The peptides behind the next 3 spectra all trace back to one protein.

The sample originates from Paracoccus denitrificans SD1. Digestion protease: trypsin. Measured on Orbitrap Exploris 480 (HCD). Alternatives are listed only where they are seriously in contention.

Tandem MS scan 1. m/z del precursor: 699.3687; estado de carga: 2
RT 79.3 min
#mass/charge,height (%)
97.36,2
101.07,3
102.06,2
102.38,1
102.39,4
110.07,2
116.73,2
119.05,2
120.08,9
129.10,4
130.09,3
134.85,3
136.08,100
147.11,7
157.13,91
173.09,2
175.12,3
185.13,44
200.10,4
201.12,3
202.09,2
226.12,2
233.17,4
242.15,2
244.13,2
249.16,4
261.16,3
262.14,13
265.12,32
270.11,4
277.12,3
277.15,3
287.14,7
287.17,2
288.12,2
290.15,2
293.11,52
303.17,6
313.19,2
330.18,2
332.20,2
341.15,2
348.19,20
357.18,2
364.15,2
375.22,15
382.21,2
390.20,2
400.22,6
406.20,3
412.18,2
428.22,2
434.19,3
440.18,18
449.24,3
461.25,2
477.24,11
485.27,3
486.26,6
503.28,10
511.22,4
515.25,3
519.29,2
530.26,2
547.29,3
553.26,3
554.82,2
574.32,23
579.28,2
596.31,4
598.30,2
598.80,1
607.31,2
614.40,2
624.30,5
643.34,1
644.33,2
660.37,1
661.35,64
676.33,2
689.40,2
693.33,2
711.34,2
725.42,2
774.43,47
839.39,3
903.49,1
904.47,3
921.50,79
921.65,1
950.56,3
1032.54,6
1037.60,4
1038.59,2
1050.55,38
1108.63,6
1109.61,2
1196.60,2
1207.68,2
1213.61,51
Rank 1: AIYEFLSAQLDK
Confidence in the match: firm, 99%
Annotated peaks: 147.11 y1; 262.14 y2; 375.22 y3; 503.28 y4; 574.32 y5; 661.35 y6; 774.43 y7; 921.50 y8; 1050.55 y9; 1213.61 y10; 607.31 y10^2+; 185.13 b2; 348.19 b3; 477.24 b4; 624.30 b5; 129.10 y1-18; 130.09 y1-17; 244.13 y2-18; 485.27 y4-18; 486.26 y4-17; 643.34 y6-18; 644.33 y6-17; 903.49 y8-18; 1032.54 y9-18; 598.30 y10-18^2+; 598.80 y10-17^2+; 330.18 b3-18; 157.13 a2; 449.24 a4; 596.31 a5; 200.10 int(AQ); 201.12 int(LS); 233.17 int(FL-28); 242.15 int(QL); 249.16 int(IY-28); 261.16 int(FL); 265.12 int(YE-28); 277.12 int(EF); 277.15 int(IY); 287.14 int(SAQ); 293.11 int(YE); 313.19 int(AQL); 357.18 int(QLD); 390.20 int(EFL); 400.22 int(LSAQ); 406.20 int(IYE); 428.22 int(AQLD); 440.18 int(YEF); 553.26 int(IYEF); 101.07 immonium Q; 102.06 immonium E; 120.08 immonium F; 136.08 immonium Y
Probable second peptide in the scan: ADTAAFAAGLVASGAAHGVIVAR, 3+, precursor 699.38. Ions: 175.12 y1; 288.12 b3; 614.40 y6; 950.56 y10; 1108.63 y12; 1207.68 y13

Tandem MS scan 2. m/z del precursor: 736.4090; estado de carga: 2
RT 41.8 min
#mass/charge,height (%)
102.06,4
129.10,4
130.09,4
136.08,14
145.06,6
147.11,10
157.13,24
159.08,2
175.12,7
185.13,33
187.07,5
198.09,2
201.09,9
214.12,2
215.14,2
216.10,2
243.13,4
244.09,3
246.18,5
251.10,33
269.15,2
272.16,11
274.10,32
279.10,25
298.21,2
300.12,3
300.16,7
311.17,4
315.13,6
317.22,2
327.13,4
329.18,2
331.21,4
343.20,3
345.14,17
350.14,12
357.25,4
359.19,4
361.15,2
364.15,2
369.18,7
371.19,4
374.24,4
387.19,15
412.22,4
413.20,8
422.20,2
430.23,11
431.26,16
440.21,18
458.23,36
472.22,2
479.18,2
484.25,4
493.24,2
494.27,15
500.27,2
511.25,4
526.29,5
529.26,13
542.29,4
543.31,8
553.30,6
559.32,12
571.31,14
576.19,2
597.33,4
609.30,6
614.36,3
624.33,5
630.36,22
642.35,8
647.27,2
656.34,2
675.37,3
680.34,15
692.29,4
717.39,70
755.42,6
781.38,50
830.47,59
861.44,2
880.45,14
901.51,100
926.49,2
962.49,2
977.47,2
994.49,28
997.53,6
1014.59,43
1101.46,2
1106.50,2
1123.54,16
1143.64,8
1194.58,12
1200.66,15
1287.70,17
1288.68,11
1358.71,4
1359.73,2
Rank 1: LASGEIALSAQGGAVK
Confidence in the match: firm, 99%
Annotated peaks: 147.11 y1; 246.18 y2; 317.22 y3; 374.24 y4; 431.26 y5; 559.32 y6; 630.36 y7; 717.39 y8; 830.47 y9; 901.51 y10; 1014.59 y11; 1143.64 y12; 1200.66 y13; 1287.70 y14; 185.13 b2; 272.16 b3; 329.18 b4; 458.23 b5; 571.31 b6; 642.35 b7; 129.10 y1-18; 130.09 y1-17; 542.29 y6-17; 311.17 b4-18; 440.21 b5-18; 553.30 b6-18; 624.33 b7-18; 157.13 a2; 430.23 a5; 543.31 a6; 145.06 int(SG); 159.08 int(AS); 187.07 int(GE); 198.09 int(ASG-18); 215.14 int(EI-28); 216.10 int(ASG); 243.13 int(EI); 274.10 int(SGE); 298.21 int(IAL); 300.16 int(GEI); 343.20 int(ALSA); 345.14 int(ASGE); 371.19 int(GEIA); 387.19 int(SGEI); 102.06 immonium E

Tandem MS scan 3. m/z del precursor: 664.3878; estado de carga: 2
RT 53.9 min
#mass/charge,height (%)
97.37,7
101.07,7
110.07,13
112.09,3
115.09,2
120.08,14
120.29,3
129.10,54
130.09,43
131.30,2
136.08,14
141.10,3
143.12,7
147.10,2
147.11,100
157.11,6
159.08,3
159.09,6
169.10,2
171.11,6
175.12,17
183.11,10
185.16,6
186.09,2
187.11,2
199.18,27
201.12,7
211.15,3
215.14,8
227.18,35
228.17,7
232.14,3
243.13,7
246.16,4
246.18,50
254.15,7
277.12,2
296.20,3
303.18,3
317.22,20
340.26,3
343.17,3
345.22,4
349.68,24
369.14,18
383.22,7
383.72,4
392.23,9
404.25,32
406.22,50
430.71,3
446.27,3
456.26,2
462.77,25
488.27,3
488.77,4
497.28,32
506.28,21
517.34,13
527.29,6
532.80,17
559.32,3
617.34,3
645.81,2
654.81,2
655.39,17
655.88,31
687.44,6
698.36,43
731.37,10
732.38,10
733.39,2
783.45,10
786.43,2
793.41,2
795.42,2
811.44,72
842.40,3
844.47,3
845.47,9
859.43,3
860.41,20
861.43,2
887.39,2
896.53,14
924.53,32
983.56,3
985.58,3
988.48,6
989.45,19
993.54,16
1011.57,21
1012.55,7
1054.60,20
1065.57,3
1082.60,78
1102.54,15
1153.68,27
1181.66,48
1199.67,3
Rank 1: RGEIANGILSAVK
Confidence in the match: firm, 99%
Annotated peaks: 147.11 y1; 246.18 y2; 317.22 y3; 404.25 y4; 517.34 y5; 687.44 y7; 343.17 b3; 456.26 b4; 527.29 b5; 698.36 b7; 349.68 b7^2+; 811.44 b8; 406.22 b8^2+; 924.53 b9; 462.77 b9^2+; 1011.57 b10; 506.28 b10^2+; 1082.60 b11; 1181.66 b12; 129.10 y1-18; 130.09 y1-17; 228.17 y2-18; 993.54 b10-18; 497.28 b10-18^2+; 1065.57 b11-17; 532.80 b11-18^2+; 783.45 a8; 896.53 a9; 983.56 a10; 1054.60 a11; 1153.68 a12; 655.88 precursor-17^2+; 143.12 int(GI-28); 159.08 int(SA); 171.11 int(GI); 183.11 int(LS-18); 186.09 int(AN); 199.18 int(IL-28); 201.12 int(LS); 215.14 int(EI-28); 227.18 int(IL); 243.13 int(EI); 112.09 immonium R-17

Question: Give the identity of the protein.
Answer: Ribonuclease D (rnd, A1B391).

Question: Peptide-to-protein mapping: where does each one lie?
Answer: AIYEFLSAQLDK (181-192), RGEIANGILSAVK (289-301), LASGEIALSAQGGAVK (381-396).

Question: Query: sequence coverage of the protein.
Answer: 41 of its 401 residues (10%).